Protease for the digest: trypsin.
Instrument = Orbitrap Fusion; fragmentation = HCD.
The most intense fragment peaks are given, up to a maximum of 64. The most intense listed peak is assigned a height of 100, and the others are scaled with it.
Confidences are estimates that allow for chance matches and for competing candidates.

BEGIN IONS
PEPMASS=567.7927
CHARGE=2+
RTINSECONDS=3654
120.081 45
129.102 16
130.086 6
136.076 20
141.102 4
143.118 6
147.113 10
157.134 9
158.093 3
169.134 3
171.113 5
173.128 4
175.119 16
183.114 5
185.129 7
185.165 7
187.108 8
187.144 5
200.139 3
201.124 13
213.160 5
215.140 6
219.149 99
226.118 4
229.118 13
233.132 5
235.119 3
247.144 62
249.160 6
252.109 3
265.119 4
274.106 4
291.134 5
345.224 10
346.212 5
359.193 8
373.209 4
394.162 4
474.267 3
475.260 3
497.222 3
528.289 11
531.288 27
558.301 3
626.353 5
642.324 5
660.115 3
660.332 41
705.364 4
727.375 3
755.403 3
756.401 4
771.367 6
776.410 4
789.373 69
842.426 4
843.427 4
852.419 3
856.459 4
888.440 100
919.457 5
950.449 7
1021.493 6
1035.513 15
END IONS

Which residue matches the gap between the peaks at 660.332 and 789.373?
The gap is 129.041, which matches glutamate (E), residue mass 129.043.

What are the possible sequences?
VFVEEGEGIR, probability 0.99

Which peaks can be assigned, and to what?
F immonium 120.08
internal GI-CO 143.12
y1-NH3 158.09
internal GI 171.11
y1 175.12
internal VE-CO 201.12
a2 219.15
internal VE 229.12
b2 247.14
y3 345.22
b3 346.21
y4 474.27
b4 475.26
y5 531.29
y6-H2O 642.32
y6 660.33
y7-H2O 771.37
y7 789.37
y8 888.44
y9 1035.51

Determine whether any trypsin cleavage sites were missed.
No missed sites.

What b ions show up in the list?
b2, b3 and b4.